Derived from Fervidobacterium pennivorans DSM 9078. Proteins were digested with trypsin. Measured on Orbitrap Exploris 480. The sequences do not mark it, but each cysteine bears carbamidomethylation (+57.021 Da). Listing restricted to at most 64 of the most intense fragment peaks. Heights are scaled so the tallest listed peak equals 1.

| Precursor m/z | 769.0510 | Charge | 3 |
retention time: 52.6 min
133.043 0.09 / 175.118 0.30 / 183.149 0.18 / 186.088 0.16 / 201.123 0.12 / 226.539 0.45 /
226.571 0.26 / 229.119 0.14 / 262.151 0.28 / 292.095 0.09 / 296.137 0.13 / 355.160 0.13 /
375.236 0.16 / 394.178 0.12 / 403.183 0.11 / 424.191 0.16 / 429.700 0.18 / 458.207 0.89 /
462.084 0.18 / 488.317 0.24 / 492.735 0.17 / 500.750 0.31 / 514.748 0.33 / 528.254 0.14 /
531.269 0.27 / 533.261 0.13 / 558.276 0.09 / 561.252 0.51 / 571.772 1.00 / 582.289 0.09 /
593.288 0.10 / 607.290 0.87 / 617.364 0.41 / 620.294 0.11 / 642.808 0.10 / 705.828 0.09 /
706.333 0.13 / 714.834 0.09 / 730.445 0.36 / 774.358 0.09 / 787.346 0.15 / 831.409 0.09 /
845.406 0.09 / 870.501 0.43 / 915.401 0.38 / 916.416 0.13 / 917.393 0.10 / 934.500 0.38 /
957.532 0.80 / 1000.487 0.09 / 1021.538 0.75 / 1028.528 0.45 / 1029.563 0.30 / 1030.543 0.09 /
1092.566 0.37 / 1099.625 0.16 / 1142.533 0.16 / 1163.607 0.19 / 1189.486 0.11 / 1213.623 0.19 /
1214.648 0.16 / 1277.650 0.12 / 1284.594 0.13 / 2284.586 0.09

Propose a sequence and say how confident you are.
SAHGAHPEAGINAASGM[Oxidation]LELLSR
P(correct): 99%

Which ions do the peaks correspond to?
175.118 -> y1; 262.151 -> y2; 375.236 -> y3; 488.317 -> y4; 617.364 -> y5; 730.445 -> y6; 934.500 -> y8; 1021.538 -> y9; 1092.566 -> y10; 1163.607 -> y11; 1277.650 -> y12; 296.137 -> b3; 424.191 -> b5; 561.252 -> b6; 787.346 -> b8; 394.178 -> b8²⁺; 429.700 -> b9²⁺; 915.401 -> b10; 458.207 -> b10²⁺; 514.748 -> b11²⁺; 1142.533 -> b12; 571.772 -> b12²⁺; 607.290 -> b13²⁺; 1284.594 -> b14; 642.808 -> b14²⁺; 714.834 -> b16²⁺; 870.501 -> y8-CH4SO; 957.532 -> y9-CH4SO; 705.828 -> b16-H2O²⁺; 706.333 -> b16-NH3²⁺; 533.261 -> a6; 186.088 -> int NA; 201.123 -> int LS; 292.095 -> int SGM[Oxidation]; 355.160 -> int PEAG; 403.183 -> int HGAH; 582.289 -> int PEAGIN

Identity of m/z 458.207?
The signal at m/z 458.207 corresponds to b10²⁺, namely the first 10 residues (SAHGAHPEAG), charge 2+.

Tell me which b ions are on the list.
b3, b5, b6, b8, b9, b10, b11, b12, b13, b14 and b16.

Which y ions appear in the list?
y1, y2, y3, y4, y5, y6, y8, y9, y10, y11 and y12.

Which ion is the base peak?
The identity of the m/z 571.772 peak is b12²⁺: the first 12 residues (SAHGAHPEAGIN), charge 2+.